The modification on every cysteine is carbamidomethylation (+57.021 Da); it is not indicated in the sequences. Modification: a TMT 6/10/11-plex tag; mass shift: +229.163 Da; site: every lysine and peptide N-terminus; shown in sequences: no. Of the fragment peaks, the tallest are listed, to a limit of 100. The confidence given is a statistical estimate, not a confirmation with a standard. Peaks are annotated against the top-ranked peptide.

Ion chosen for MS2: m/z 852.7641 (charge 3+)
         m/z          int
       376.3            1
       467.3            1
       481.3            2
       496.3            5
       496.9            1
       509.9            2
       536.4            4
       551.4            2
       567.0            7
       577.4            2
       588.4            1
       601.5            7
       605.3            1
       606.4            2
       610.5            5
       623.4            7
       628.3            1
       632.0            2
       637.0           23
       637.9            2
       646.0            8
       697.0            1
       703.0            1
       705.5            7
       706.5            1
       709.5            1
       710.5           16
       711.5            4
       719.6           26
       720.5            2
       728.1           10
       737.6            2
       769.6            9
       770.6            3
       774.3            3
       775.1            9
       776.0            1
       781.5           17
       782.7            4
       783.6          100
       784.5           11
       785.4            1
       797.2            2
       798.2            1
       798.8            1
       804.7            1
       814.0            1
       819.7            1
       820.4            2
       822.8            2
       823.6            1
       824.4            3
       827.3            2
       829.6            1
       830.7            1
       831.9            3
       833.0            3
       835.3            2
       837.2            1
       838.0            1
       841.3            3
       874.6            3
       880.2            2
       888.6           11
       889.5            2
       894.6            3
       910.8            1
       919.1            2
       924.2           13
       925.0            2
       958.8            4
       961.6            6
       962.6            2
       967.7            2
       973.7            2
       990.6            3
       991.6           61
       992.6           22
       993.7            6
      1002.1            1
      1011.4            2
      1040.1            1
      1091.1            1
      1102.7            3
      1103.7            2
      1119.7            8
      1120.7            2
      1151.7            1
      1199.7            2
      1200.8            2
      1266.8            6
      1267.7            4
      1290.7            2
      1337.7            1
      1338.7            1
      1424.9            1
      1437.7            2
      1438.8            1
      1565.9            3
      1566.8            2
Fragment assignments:
  509.9 b7++
  536.4 y2
  567.0 b8++
  610.5 b9++
  623.4 y3
  637.0 b10-H2O++
  646.0 b10++
  710.5 y4
  711.5 y4 M+1
  719.6 b11++
  781.5 y5
  782.7 y5 M+1
  783.6 b12++
  824.4 b5
  831.9 b13++
  888.6 b14++
  894.6 y6
  924.2 b15++
  961.6 b6
  962.6 b6 M+1
  967.7 b16++
  991.6 y7
  992.6 y7 M+1
  1102.7 y8-NH3
  1103.7 y8-NH3 M+1
  1119.7 y8
  1120.7 y8 M+1
  1266.8 y9
  1267.7 y9 M+1
  1437.7 b11
  1438.8 b11 M+1
  1565.9 b12
  1566.8 b12 M+1
Plausible peptides:
- VTFCSHGNSAFQPIASSCK	99%
Modified residues: only the fixed ones
Formula: C105[13C]8H176N28[15N]2O33S2
Precursor mass error: +1.5 ppm
Explained intensity: 70%
Bond coverage: 13 of 18
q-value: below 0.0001
Precursor neutral mass: 2555.270 Da

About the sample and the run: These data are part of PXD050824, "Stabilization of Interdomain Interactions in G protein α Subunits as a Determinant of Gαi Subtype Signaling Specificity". Taxonomy: Homo sapiens. Digest: trypsin. Run on Orbitrap Fusion, fragmented with CID. Fragment masses are of low resolution, good to about 0.5 m/z.